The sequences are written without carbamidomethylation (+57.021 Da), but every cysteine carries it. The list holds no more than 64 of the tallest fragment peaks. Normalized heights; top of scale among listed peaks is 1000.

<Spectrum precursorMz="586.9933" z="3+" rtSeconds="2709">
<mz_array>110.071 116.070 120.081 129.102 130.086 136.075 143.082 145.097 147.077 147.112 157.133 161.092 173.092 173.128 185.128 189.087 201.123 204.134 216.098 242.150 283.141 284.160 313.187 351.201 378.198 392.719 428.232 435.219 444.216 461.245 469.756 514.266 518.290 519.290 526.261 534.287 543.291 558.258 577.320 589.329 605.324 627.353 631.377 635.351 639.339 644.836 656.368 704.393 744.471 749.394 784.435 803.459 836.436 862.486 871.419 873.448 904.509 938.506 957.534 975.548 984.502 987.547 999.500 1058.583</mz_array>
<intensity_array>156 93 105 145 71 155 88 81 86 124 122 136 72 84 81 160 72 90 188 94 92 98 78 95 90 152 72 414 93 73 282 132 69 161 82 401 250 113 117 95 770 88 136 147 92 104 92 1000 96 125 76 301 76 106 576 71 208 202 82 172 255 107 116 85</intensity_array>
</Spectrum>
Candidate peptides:
* SQGK(carb)VLQATVVAVGSGSK, 90%
Modified residues: carbamylation on K4
Formula: C74H131N23O26
Calculated monoisotopic mass: 1757.9636 Da
Precursor mass error: -3.1 ppm
Intensity explained: 59%
Bonds covered: 13 of 17
Protein: 10 kDa heat shock protein, mitochondrial (HSPE1, P61604)
Residues: 37-54
Taxon: Homo sapiens
Peak identities: {"129.102": "y1-H2O", "130.086": "y1-NH3", "145.097": "internal AT-CO", "147.112": "y1", "173.092": "internal AT", "173.128": "internal TV-CO", "201.123": "internal TV", "216.098": "b2", "242.150": "internal LQ", "313.187": "internal LQA", "378.198": "y4", "392.719": "b7²⁺", "428.232": "b8²⁺", "435.219": "y5", "444.216": "b4", "469.756": "b9-H2O²⁺", "519.290": "b10-H2O²⁺", "526.261": "b5-NH3", "534.287": "y6", "543.291": "b5", "605.324": "y7", "639.339": "b6-NH3", "656.368": "b6", "704.393": "y8", "784.435": "b7", "803.459": "y9", "904.509": "y10", "938.506": "b9-H2O", "957.534": "y11-H2O", "975.548": "y11"}

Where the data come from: Source species: Homo sapiens. Digestion protease: trypsin. Fragmentation was carried out by HCD, with Orbitrap Exploris 480 as the instrument.